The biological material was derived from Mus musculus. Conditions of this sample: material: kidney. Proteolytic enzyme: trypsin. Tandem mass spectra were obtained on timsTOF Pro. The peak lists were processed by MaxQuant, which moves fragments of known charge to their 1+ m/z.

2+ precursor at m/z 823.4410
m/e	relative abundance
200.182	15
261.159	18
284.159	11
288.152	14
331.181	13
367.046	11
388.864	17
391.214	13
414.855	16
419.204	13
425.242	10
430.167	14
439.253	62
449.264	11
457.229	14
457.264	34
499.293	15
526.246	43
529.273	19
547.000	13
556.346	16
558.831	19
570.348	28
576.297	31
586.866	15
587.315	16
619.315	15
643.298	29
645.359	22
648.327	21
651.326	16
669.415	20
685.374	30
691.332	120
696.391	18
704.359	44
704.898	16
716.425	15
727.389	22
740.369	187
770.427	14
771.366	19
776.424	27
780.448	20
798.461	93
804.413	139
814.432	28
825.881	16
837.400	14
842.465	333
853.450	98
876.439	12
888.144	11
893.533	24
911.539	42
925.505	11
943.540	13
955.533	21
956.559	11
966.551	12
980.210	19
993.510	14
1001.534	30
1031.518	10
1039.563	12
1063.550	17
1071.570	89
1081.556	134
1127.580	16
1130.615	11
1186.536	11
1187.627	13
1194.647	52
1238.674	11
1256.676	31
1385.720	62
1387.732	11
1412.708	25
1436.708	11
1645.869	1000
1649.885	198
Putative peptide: FLEK[Carboxymethyl]DIPEEILNK
Est. probability: 0.75
Other contenders: other, probability 0.25
Peak assignments:
- 261.159: b2
- 576.297: b4
- 691.332: b5
- 727.389: y6-H2O
- 776.424: a6
- 804.413: b6
- 814.432: precursor-H2O++
- 842.465: y7
- 955.533: y8
- 1238.674: y10-H2O
- 1256.676: y10
- 1385.720: b11
- 1645.869: precursor